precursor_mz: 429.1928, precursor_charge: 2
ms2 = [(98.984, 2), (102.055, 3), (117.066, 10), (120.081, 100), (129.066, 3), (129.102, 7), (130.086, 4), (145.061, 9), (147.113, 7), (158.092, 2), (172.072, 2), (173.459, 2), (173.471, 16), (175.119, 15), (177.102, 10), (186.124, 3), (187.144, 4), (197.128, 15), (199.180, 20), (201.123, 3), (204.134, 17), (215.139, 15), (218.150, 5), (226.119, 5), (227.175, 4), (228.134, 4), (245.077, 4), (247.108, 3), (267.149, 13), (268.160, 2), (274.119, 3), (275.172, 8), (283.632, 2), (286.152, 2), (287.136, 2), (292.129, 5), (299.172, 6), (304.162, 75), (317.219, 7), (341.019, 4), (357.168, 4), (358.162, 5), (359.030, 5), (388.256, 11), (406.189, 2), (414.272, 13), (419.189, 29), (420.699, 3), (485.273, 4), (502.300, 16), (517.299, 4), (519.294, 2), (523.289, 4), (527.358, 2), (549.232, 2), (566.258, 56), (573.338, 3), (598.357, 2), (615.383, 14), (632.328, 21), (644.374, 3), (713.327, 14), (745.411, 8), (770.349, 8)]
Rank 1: SGFFDER, 99%
PTMs: none; Elemental formula: C38H52N10O13; Error: -0.6 ppm; Bonds covered: 6 of 6; Neutral mass: 856.371 Da
Marked peaks: 175.119 (y1); 304.162 (y2); 419.189 (y3); 566.258 (y4); 283.632 (y4^2); 713.327 (y5); 357.168 (y5^2); 770.349 (y6); 145.061 (b2); 292.129 (b3); 158.092 (y1-17); 286.152 (y2-18); 287.136 (y2-17); 549.232 (y4-17); 274.119 (b3-18); 117.066 (a2); 245.077 (int. DE); 102.055 (imm(E)); 120.081 (imm(F))

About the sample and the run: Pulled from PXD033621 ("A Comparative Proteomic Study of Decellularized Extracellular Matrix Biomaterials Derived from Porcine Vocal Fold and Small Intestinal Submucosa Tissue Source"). Material from Sus scrofa was analysed. Protein digestion was performed with trypsin. Instrument used: Orbitrap Fusion.